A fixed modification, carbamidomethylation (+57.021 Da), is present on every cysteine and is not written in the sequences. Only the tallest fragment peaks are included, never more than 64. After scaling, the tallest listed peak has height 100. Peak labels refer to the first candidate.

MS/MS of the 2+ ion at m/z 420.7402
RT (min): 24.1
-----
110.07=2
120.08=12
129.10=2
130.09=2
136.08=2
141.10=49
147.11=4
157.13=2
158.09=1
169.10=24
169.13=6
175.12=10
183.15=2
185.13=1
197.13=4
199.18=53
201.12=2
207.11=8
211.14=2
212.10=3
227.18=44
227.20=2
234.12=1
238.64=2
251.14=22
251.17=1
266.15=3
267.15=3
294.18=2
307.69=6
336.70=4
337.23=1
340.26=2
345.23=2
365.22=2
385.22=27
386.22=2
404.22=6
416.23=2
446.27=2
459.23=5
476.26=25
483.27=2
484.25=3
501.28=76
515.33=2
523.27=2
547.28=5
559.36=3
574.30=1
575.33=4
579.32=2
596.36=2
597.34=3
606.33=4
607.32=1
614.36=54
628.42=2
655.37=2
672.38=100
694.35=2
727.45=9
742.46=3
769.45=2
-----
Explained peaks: 175.12 is y1, 476.26 is y4, 238.64 is y4^2, 575.33 is y5, 672.38 is y6, 336.70 is y6^2, 769.45 is y7, 385.22 is y7^2, 169.10 is b2, 266.15 is b3, 365.22 is b4, 158.09 is y1-17, 459.23 is y4-17, 501.28 is b6-18, 141.10 is a2, 169.13 is int(PV-28), 197.13 is int(PV), 294.18 is int(PPV), 120.08 is immonium F
Top hit: APPVPGFR
ID confidence: 0.98
Alternative assignments: n/a
Chemical formula: C40H61N11O9 | Mass error: +0.6 ppm | Cleavages seen: 5 of 7 | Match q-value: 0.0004 | Observed mass: 839.466 Da | Order not fixed by the main ion series: P5-F7

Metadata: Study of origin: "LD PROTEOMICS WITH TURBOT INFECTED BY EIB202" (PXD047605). The biological source of the sample is Scophthalmus maximus. The sample: material: liver lipid droplets; time: 48 hours post-injection; treatment: PBS injection (control). Protease for the digest: trypsin. Data were collected with HCD fragmentation on Q Exactive HF.